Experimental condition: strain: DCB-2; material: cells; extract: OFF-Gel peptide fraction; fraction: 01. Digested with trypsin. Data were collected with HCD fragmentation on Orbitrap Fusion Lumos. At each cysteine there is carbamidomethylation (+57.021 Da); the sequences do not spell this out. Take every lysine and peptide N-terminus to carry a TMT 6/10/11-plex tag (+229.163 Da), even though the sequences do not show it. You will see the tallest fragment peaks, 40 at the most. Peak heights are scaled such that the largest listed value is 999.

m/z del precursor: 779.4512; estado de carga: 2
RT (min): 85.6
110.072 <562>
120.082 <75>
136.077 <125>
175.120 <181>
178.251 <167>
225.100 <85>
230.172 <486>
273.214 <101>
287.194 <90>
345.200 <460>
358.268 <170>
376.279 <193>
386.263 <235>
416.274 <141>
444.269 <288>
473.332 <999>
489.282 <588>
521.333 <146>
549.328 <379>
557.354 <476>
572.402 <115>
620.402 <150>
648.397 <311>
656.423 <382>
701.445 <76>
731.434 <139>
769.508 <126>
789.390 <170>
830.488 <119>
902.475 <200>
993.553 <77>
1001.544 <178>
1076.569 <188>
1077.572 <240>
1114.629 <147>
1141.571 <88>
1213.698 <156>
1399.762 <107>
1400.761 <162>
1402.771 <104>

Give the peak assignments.
175.120 = y1, 489.282 = y5, 789.390 = y9, 902.475 = y10, 1001.544 = y11, 1114.629 = y12, 1213.698 = y13, 345.200 = b1, 444.269 = b2, 557.354 = b3, 656.423 = b4, 769.508 = b5, 416.274 = a2, 230.172 = tag ion

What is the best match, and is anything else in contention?
  DVLVIGAGDGGTVR - 99%
Another precursor seems to contribute: GVYVM[Oxidation]M[Oxidation]FDHYEEVPK, 3+, precursor 778.73. Ions: 376.279 = y1, 386.263 = b2, 473.332 = y2, 549.328 = b3, 572.402 = y3, 648.397 = b4, 701.445 = y4, 830.488 = y5, 993.553 = y6